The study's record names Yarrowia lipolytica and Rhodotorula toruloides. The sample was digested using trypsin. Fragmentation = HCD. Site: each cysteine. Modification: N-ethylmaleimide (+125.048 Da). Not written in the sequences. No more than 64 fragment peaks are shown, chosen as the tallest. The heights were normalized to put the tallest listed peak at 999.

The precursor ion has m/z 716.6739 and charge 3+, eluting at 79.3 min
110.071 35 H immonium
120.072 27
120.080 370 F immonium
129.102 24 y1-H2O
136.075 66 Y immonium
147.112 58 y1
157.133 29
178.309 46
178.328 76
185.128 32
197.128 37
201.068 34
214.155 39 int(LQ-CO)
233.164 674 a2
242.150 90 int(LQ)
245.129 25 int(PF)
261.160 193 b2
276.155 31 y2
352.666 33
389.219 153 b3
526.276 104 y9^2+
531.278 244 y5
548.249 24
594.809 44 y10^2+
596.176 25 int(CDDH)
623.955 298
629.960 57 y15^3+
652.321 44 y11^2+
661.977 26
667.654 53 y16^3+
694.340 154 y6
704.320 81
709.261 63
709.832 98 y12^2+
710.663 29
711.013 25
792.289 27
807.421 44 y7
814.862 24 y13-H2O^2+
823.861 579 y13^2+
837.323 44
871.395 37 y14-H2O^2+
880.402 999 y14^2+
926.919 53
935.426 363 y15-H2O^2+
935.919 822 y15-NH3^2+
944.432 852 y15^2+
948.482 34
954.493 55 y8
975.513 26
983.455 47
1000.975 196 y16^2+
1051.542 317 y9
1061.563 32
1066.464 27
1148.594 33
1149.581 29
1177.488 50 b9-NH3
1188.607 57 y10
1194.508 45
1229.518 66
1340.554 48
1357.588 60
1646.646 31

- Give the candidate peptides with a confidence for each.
  #1 FLQLCDDHPFIYPSAEK (prob. 0.99)